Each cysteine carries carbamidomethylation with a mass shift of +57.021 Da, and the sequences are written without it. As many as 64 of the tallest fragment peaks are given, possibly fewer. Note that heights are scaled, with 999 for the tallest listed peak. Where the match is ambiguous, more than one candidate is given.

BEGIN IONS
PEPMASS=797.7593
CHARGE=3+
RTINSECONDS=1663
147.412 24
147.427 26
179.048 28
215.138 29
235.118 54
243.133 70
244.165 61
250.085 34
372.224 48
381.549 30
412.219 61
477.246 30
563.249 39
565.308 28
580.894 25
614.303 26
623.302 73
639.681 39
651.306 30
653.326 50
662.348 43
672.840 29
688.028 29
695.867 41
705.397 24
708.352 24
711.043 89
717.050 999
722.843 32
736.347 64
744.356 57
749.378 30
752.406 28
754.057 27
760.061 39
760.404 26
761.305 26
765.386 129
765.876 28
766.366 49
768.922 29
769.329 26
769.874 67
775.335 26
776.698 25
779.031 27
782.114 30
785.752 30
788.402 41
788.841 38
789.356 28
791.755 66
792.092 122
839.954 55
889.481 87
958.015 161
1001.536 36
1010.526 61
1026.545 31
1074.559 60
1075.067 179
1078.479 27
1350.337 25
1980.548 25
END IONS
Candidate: LEPHHVILEGHQLCLKDQPK (99%)
Monoisotopic mass: 2390.2529 Da
Explained intensity: 59%
Precursor neutral mass: 2390.256 Da
Residues whose order the peaks leave open: I7-E9, G10-H11, C14-D17, P19-K20
Peak identities:
| m/z | ion |
|---|---|
| 215.138 | a2 |
| 243.133 | b2 |
| 244.165 | y2 |
| 372.224 | y3 |
| 477.246 | b4 |
| 565.308 | y9^2 |
| 614.303 | b5 |
| 662.348 | y11^2 |
| 695.867 | b12^2 |
| 717.050 | y18^3 |
| 752.406 | b13^2 |
| 760.061 | y19^3 |
| 791.755 | parent-18^3 |
| 792.092 | parent-17^3 |
| 839.954 | y14^2 |
| 889.481 | y15^2 |
| 958.015 | y16^2 |
| 1001.536 | y8 |
| 1010.526 | b17^2 |
| 1026.545 | y17^2 |
| 1074.559 | b18^2 |
| 1075.067 | y18^2 |

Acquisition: Sample details: run type: standard. Fragmentation was done with HCD. Origin: chemical peptide synthesis.